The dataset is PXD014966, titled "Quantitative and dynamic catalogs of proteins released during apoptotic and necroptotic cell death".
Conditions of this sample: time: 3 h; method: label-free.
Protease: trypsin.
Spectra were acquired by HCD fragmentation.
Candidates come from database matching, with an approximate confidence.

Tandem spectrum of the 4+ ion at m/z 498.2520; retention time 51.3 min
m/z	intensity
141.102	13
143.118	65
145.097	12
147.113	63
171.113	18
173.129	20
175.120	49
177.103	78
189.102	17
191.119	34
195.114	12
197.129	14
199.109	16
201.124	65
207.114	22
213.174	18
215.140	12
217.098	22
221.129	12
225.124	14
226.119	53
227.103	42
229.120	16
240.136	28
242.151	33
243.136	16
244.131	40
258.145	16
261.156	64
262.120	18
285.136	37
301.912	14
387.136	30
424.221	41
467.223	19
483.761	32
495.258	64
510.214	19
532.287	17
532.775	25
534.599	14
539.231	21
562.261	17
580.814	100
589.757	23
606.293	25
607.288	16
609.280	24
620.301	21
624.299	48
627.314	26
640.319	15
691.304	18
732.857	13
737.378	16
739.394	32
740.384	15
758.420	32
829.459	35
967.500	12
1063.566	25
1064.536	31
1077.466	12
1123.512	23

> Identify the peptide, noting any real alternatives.
LQFHNVKPEC[Carbamidomethyl]LEAYNK (99%)

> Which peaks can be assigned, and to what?
y1 (147.113) | y2 (261.156) | y3 (424.221) | y4 (495.258) | y5 (624.299) | y6 (737.378) | y9 (1123.512) | y9^2 (562.261) | y12^2 (732.857) | y13^3 (534.599) | b2 (242.151) | b5 (640.319) | b6 (739.394) | b10^2 (627.314) | y2-NH3 (244.131) | y5-H2O (606.293) | b2-NH3 (225.124) | int PEC[Carbamidomethyl] (387.136)

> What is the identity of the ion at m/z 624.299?
For m/z 624.299, the assignment is y5: the last 5 residues (EAYNK), charge 1+.